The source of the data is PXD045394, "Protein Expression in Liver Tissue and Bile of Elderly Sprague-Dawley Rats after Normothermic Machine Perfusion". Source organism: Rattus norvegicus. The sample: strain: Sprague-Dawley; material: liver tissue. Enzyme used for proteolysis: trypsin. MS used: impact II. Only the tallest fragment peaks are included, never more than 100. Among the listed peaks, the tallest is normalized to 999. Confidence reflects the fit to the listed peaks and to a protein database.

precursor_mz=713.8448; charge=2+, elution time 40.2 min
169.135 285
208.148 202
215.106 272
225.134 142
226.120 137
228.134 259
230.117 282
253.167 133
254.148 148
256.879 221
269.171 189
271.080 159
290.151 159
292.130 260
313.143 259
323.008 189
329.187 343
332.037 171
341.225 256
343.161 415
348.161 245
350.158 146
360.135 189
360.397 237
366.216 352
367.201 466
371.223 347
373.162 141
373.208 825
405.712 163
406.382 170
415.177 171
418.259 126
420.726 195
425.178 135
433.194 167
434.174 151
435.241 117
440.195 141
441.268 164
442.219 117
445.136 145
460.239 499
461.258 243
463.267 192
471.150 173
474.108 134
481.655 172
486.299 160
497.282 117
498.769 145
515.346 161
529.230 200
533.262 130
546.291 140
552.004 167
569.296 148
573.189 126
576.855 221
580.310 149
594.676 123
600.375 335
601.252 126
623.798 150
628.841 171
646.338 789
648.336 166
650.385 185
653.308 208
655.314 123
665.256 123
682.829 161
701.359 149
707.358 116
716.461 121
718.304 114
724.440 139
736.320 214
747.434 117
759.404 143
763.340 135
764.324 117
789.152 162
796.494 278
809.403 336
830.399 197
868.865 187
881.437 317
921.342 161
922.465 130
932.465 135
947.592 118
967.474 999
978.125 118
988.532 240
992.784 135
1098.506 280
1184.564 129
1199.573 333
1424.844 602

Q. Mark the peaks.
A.
- y(3) +PEK, 373.208
- y(4) +S, 460.239
- y(6) +SV, 646.338
- y(7) +Y, 809.403
- y(10) +MSA, 1098.506
- y(11) +T, 1199.573
- b(2) +LN, 228.134
- b(3) +T, 329.187
- b(4)-H2O, 442.219
- b(7)-H2O, 763.340
- b(7)-NH3, 764.324

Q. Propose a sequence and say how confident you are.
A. LNTMSAYSVSPEK - 99%

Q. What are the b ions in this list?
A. b2 and b3.

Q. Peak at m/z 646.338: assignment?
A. The peak at m/z 646.338 is y(6): the last 6 residues (SVSPEK), charge 1+.

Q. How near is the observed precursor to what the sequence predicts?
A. The theoretical m/z is 713.8478, which gives an error of -4.2 ppm.